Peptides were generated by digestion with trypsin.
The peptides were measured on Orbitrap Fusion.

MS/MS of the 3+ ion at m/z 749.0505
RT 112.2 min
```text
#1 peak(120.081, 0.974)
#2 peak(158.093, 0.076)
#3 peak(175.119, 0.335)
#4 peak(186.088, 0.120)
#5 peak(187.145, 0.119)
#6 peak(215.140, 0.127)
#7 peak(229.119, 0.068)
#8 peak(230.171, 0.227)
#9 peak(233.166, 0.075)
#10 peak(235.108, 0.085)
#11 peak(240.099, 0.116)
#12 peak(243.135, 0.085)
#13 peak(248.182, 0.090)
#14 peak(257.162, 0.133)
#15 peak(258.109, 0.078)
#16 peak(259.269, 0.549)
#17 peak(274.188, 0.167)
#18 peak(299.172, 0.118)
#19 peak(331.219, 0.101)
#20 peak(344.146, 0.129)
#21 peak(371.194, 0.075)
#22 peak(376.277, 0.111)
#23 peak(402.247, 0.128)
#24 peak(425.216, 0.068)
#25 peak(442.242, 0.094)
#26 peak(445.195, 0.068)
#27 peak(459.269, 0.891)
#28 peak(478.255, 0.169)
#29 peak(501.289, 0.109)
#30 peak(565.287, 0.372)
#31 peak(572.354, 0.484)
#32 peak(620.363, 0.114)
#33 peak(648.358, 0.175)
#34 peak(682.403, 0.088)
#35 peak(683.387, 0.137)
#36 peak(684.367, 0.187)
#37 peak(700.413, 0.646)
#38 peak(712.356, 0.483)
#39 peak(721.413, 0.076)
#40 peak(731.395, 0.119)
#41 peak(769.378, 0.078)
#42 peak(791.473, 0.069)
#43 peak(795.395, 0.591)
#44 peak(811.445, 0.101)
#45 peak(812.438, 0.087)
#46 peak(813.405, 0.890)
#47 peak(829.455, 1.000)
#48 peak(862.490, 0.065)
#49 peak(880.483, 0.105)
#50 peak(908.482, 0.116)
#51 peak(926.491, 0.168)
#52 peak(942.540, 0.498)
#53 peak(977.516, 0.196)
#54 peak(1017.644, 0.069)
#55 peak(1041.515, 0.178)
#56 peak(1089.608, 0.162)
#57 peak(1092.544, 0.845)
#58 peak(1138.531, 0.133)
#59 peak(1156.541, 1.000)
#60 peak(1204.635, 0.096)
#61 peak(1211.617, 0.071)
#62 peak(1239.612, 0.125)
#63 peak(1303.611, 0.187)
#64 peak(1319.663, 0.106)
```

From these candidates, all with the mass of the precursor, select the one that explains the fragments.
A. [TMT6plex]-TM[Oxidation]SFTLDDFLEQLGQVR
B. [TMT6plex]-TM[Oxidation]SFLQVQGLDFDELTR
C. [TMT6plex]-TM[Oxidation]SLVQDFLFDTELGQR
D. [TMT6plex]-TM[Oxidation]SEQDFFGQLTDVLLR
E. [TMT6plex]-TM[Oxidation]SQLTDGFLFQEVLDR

Option: A; peptide: [TMT6plex]-TM[Oxidation]SFTLDDFLEQLGQVR. Matches (b and y ions) = 20 for A, 5 for B, 4 for C, 4 for D and 4 for E.

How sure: 0.99
Labelled peaks: 120.081 = immonium F, 158.093 = y1-NH3, 175.119 = y1, 186.088 = int(GQ), 187.145 = int(TL-CO), 215.140 = int(TL), 229.119 = int(LD), 230.171 = whole tag, 235.108 = int(SF), 240.099 = int(EQ-H2O), 243.135 = int(LE), 257.162 = y2-NH3, 258.109 = int(EQ), 274.188 = y2, 299.172 = int(QLG), 331.219 = b1, 344.146 = int(LDD), 371.194 = int(LEQ), 402.247 = y3, 442.242 = y4-NH3, 445.195 = int(TLDD), 459.269 = y4, 478.255 = b2, 501.289 = b3-CH4SO, 565.287 = b3, 572.354 = y5, 648.358 = b4-CH4SO, 683.387 = y6-NH3, 700.413 = y6, 712.356 = b4, 795.395 = b5-H2O, 811.445 = y7-H2O, 813.405 = b5, 829.455 = y7, 862.490 = b6-CH4SO, 908.482 = b6-H2O, 926.491 = b6, 942.540 = y8, 977.516 = b7-CH4SO, 1041.515 = b7, 1089.608 = y9, 1092.544 = b8-CH4SO, 1138.531 = b8-H2O, 1156.541 = b8, 1204.635 = y10, 1239.612 = b9-CH4SO, 1303.611 = b9, 1319.663 = y11